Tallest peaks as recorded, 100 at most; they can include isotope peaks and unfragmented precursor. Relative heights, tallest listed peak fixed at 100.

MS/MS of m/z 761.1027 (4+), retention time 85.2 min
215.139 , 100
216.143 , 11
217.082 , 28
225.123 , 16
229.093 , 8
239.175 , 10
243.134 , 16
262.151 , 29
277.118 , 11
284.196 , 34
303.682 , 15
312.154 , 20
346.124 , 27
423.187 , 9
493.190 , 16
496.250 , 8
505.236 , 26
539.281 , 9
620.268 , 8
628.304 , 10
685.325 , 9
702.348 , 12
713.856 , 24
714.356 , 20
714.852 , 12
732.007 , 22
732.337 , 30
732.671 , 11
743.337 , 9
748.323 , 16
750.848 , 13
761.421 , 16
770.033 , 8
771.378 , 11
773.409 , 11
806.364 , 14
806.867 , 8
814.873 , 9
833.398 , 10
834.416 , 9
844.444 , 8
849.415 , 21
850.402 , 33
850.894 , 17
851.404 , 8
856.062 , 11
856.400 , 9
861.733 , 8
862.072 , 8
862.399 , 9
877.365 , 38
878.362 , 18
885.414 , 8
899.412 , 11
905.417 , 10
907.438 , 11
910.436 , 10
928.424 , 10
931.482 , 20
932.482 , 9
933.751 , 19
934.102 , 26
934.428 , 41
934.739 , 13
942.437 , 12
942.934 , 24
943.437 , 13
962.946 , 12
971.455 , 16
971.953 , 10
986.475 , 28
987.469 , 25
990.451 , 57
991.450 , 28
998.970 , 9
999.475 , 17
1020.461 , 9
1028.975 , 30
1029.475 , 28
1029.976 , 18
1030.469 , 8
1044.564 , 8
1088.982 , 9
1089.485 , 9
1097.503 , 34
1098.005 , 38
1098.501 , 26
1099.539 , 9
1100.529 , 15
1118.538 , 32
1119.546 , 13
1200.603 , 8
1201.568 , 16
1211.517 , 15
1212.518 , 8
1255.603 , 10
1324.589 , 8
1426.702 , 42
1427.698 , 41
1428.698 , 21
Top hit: ELSEEFIHDELAQMNHKIEQDNESR [high, 99%]
Chemical formula: C127H197N37O48S
Mass error: -0.5 ppm
Bonds covered: 17 of 24
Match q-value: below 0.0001
Source protein: Elongation factor Ts (tsf, Q8DS12)
Taxon: Streptococcus mutans
Precursor neutral mass: 3040.382 Da
Residues the ladder does not order: E1-L2, S3-E4, E5-I7, E10-L11, N22-E23, S24-R25
Explained peaks: 215.139 is a2, 216.143 is a2 M+1, 217.082 is internal-SE, 225.123 is b2-H2O, 243.134 is b2, 262.151 is y2, 277.118 is internal-EF, 312.154 is b3-H2O, 346.124 is internal-SEE, 493.190 is internal-SEEF, 505.236 is y4, 620.268 is y5, 628.304 is y10^2, 685.325 is y11^2, 732.007 is y18^3, 732.337 is y18^3 M+1, 732.671 is y18^3 M+2, 748.323 is y6, 750.848 is y12^2, 806.364 is y13-NH3^2, 806.867 is y13-NH3^2 M+1, 814.873 is y13^2, 850.402 is y14^2, 861.733 is y21^3, 862.072 is y21^3 M+1, 862.399 is y21^3 M+2, 877.365 is y7, 878.362 is y7 M+1, 933.751 is y23^3, 962.946 is y16-NH3^2, 971.455 is y16^2, 971.953 is y16^2 M+1, 990.451 is y8, 991.450 is y8 M+1, 1020.461 is y17-NH3^2, 1028.975 is y17^2, 1029.475 is y17^2 M+1, 1029.976 is y17^2 M+2, 1030.469 is y17^2 M+3, 1088.982 is y18-NH3^2, 1089.485 is y18-NH3^2 M+1, 1097.503 is y18^2, 1098.005 is y18^2 M+1, 1098.501 is y18^2 M+2, 1100.529 is y9-H2O, 1118.538 is y9, 1119.546 is y9 M+1, 1211.517 is b10-H2O, 1212.518 is b10-H2O M+1, 1255.603 is y10, 1324.589 is b11-H2O
Looks chimeric with: IGIIDNNNPETIHFYASSFK (3+, m/z 760.71): 284.196 is b3, 539.281 is y5, 702.348 is y6, 849.415 is y7, 986.475 is y8, 1200.603 is y10, 1426.702 is y12

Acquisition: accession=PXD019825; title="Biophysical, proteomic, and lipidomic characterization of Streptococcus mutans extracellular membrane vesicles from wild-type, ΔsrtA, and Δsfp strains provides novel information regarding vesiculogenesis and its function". Organism(s): Streptococcus mutans serotype C. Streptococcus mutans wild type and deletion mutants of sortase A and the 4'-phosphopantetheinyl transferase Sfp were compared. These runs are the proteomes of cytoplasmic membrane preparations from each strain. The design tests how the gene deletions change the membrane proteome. Experimental condition: material: cytoplasmic membrane; medium: Terleckyj defined medium; genotype: wild type. Protease for the digest: trypsin. The experiment used Q Exactive HF as its mass spectrometer.